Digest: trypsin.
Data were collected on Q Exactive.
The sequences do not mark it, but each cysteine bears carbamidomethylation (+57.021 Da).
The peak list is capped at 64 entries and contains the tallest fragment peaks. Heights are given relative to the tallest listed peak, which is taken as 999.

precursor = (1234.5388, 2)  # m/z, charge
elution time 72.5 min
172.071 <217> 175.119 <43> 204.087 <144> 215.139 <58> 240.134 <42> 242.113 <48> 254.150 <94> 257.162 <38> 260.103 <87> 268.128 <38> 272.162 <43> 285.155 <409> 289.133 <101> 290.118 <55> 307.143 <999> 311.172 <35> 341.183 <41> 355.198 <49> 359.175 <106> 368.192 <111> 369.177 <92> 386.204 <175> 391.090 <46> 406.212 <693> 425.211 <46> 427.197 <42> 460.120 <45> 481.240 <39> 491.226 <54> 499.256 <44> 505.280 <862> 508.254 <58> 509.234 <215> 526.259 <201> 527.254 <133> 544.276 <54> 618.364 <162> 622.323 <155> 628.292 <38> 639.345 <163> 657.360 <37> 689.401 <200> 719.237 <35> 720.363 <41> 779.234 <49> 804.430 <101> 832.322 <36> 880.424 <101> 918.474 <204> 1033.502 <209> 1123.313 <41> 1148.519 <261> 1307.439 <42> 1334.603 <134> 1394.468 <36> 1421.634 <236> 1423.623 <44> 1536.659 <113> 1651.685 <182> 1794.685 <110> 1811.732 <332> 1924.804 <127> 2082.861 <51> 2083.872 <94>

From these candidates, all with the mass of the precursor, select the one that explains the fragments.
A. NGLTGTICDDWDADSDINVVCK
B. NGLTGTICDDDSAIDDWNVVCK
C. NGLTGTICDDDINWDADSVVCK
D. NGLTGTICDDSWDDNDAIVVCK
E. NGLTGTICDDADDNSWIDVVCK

Chosen: D (NGLTGTICDDSWDDNDAIVVCK).

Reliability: 99%
Assigned peaks:
mz,ion
307.143,y(2)
406.212,y(3)
505.280,y(4)
618.364,y(5)
689.401,y(6)
804.430,y(7)
918.474,y(8)
1033.502,y(9)
1148.519,y(10)
1334.603,y(11)
1421.634,y(12)
1536.659,y(13)
1651.685,y(14)
1811.732,y(15)
1924.804,y(16)
2082.861,y(18)
172.071,b(2)
285.155,b(3)
386.204,b(4)
544.276,b(6)
657.360,b(7)
289.133,y(2)-H2O
290.118,y(2)-NH3
1794.685,y(15)-NH3
268.128,b(3)-NH3
368.192,b(4)-H2O
369.177,b(4)-NH3
425.211,b(5)-H2O
526.259,b(6)-H2O
639.345,b(7)-H2O
257.162,a(3)
215.139,int LT
254.150,int GLT-H2O
272.162,int GLT
359.175,int VVC
391.090,int CDD
2083.872,y(18) 13C